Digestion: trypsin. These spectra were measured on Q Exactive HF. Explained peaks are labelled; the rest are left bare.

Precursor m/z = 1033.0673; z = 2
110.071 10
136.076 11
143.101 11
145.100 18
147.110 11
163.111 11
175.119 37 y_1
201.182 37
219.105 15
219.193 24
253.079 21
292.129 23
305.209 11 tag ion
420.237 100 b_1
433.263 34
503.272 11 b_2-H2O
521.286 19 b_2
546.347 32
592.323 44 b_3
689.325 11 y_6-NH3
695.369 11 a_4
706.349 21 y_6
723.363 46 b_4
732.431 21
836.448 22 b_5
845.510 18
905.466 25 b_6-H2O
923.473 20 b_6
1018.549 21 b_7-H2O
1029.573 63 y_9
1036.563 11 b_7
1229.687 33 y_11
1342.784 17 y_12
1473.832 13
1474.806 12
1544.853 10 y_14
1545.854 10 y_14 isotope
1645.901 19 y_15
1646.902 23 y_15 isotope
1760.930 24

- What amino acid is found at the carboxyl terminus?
  Arginine, written R.

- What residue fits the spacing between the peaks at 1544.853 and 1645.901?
  With a residue mass of 101.048, threonine (T) matches the gap of 101.048.

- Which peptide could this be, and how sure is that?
    [iTRAQ8plex]-N[Deamidated]TAMISIPLLGPTFER: very strong, 99%

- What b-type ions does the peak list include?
  b1, b2, b3, b4, b5, b6 and b7.

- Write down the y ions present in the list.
  y1, y6, y9, y11, y12, y14 and y15.